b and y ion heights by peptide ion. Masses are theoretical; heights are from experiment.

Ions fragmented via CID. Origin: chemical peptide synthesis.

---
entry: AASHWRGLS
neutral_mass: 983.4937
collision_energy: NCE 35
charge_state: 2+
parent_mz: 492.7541
ms2:
  143.08: 11  # b2
  219.13: 11  # y2
  230.11: 11  # b3
  355.18: 126  # b6²⁺
  367.17: 84  # b4
  378.20: 526  # y6²⁺
  383.69: 126  # b7²⁺
  421.72: 957  # y7²⁺
  432.26: 189  # y4
  440.23: 999  # b8²⁺
  457.24: 231  # y8²⁺
  553.25: 42  # b5
  618.34: 526  # y5
  709.35: 42  # b6
  755.39: 126  # y6
  766.37: 32  # b7
  842.43: 116  # y7

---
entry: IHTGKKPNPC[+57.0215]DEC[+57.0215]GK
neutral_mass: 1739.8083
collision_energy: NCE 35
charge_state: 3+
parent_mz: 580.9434
ms2:
  251.15: 240  # b2
  352.20: 30  # b3
  364.16: 50  # y3
  433.16: 70  # y7²⁺
  438.76: 10  # b8²⁺
  493.21: 90  # y4
  537.31: 330  # b5
  538.71: 50  # y9²⁺
  567.30: 10  # b10²⁺
  602.76: 40  # y10²⁺
  608.23: 20  # y5
  624.81: 70  # b11²⁺
  665.41: 10  # b6
  666.81: 10  # y11²⁺
  689.33: 30  # b12²⁺
  695.32: 240  # y12²⁺
  745.84: 999  # y13²⁺
  797.86: 30  # b14²⁺
  814.37: 10  # y14²⁺
  865.32: 50  # y7
  876.51: 10  # b8
  1076.41: 40  # y9

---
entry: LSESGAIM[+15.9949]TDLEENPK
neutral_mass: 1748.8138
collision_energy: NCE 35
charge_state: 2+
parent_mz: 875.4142
ms2:
  358.21: 110  # y3
  417.20: 30  # b4
  474.22: 20  # b5
  487.25: 110  # y4
  545.26: 120  # b6
  546.75: 30  # y9²⁺
  603.29: 30  # y10²⁺
  616.29: 190  # y5
  658.34: 160  # b7
  710.83: 180  # y13²⁺
  729.38: 160  # y6
  775.36: 180  # y14²⁺
  805.38: 80  # b8
  818.87: 90  # y15²⁺
  844.40: 250  # y7
  906.42: 30  # b9
  945.45: 500  # y8
  1021.45: 70  # b10
  1092.49: 999  # y9
  1134.53: 50  # b11
  1205.57: 559  # y10
  1263.58: 50  # b12
  1276.61: 160  # y11
  1333.63: 240  # y12
  1392.62: 80  # b13
  1420.66: 110  # y13
  1506.66: 120  # b14

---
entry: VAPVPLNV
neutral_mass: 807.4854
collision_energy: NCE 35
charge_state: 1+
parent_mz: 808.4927
ms2:
  232.13: 10  # y2
  367.23: 10  # b4
  442.27: 869  # y4
  577.37: 50  # b6
  638.39: 999  # y6
  691.41: 80  # b7
  709.42: 20  # y7

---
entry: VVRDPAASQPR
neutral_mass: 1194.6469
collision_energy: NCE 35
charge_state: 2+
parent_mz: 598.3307
ms2:
  175.12: 20  # y1
  199.14: 30  # b2
  272.17: 70  # y2
  355.25: 80  # b3
  398.72: 100  # b8²⁺
  400.23: 20  # y3
  470.27: 789  # b4
  487.26: 50  # y4
  499.26: 50  # y9²⁺
  548.80: 30  # y10²⁺
  558.30: 70  # y5
  567.32: 150  # b5
  629.34: 20  # y6
  638.36: 20  # b6
  709.40: 90  # b7
  726.39: 999  # y7
  796.43: 60  # b8
  841.42: 80  # y8
  924.49: 150  # b9
  1021.54: 40  # b10

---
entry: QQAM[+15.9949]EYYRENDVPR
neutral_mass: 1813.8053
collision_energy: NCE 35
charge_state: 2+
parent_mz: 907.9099
ms2:
  272.17: 42  # y2
  371.24: 999  # y3
  600.31: 56  # y5
  606.29: 28  # y9²⁺
  729.35: 28  # y6
  744.33: 28  # y11²⁺
  779.85: 70  # y12²⁺
  820.85: 14  # b13²⁺
  843.88: 155  # y13²⁺
  885.45: 42  # y7
  1211.58: 28  # y9
  1444.58: 718  # b11
  1543.65: 42  # b12

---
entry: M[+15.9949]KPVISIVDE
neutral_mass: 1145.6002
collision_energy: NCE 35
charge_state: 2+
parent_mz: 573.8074
ms2:
  263.09: 654  # y2
  276.14: 107  # b2
  293.18: 48  # b5²⁺
  362.16: 214  # y3
  373.19: 24  # b3
  393.23: 226  # b7²⁺
  442.77: 476  # b8²⁺
  472.26: 107  # b4
  475.24: 59  # y4
  500.29: 833  # y9²⁺
  562.27: 416  # y5
  585.34: 274  # b5
  672.37: 155  # b6
  675.36: 48  # y6
  785.46: 619  # b7
  871.48: 166  # y8
  884.53: 999  # b8
  999.57: 119  # y9

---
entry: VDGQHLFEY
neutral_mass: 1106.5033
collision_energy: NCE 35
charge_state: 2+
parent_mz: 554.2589
ms2:
  182.08: 330  # y1
  215.10: 70  # b2
  311.12: 140  # y2
  399.20: 30  # b7²⁺
  400.18: 30  # b4
  447.21: 50  # y7²⁺
  458.19: 90  # y3
  463.72: 490  # b8²⁺
  504.72: 30  # y8²⁺
  537.24: 80  # b5
  571.28: 20  # y4
  650.33: 180  # b6
  708.34: 40  # y5
  797.39: 739  # b7
  893.42: 240  # y7
  926.44: 999  # b8
  1008.44: 80  # y8